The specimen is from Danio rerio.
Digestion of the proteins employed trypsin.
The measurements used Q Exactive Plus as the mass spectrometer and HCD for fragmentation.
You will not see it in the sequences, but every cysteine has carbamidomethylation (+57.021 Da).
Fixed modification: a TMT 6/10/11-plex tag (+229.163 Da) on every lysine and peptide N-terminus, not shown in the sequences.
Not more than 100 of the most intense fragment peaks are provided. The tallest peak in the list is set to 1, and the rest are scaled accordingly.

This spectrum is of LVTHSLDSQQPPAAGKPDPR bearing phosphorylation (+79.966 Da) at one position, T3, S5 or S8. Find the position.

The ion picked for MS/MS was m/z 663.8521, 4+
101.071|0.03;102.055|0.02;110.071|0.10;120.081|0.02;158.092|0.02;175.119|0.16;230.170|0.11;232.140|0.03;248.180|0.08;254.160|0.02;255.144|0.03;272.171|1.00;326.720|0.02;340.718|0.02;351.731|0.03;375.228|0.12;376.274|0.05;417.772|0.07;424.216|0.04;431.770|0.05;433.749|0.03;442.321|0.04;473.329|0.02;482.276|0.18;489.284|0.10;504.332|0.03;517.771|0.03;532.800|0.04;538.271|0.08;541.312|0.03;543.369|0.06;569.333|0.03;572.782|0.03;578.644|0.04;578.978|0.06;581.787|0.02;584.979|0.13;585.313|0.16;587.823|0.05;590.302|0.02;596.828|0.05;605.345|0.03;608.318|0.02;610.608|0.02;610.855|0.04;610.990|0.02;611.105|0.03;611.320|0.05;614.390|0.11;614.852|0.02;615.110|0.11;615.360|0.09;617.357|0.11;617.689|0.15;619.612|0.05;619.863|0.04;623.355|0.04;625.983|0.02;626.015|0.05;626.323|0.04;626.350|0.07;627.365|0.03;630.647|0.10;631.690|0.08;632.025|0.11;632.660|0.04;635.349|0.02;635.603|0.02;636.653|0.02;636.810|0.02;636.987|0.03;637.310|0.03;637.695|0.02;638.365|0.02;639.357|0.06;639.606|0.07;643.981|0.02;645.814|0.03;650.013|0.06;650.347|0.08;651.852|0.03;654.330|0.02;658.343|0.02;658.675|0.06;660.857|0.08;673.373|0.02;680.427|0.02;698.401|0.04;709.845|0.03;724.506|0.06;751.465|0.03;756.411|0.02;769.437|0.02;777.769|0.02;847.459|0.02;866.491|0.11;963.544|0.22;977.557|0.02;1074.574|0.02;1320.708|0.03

b4++ at 340.718, b3+ at 543.369 and b4+ at 680.427 can be explained by S5 but not by T3. Placement on S5 fits b5++ at 424.216 and b7++ at 538.271; placement on S8 does not. The site is S5, that is, LVTHS[Phospho]LDSQQPPAAGKPDPR.

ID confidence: very high, 99%
Ions assigned: {"y1+": 175.12, "y2+": 272.17, "y9++": 569.33, "b2+": 442.32, "b3+": 543.37, "b4+": 680.43, "b4++": 340.72, "b5++": 424.22, "b7++": 538.27, "b8++": 581.79, "b9++": 645.81, "b10++": 709.85, "y1-NH3+": 158.09, "y2-H2O+": 254.16, "y2-NH3+": 255.14, "y11-NH3++": 673.37, "b5-H3PO4++": 375.23, "b6-H3PO4++": 431.77, "b7-H3PO4+": 977.56, "b7-H3PO4++": 489.28, "b8-H3PO4++": 532.80, "b8-H2O++": 572.78, "b9-H3PO4++": 596.83, "b9-H2O++": 636.81, "b10-H3PO4+": 1320.71, "b10-H3PO4++": 660.86, "p-H3PO4++++": 639.36, "int GKPD": 627.37, "int PPAAGK": 751.47, "immonium Q": 101.07, "immonium H": 110.07, "cleaved tag": 230.17, "b9-H2O++ isotope": 637.31, "p-H3PO4++++ isotope": 639.61}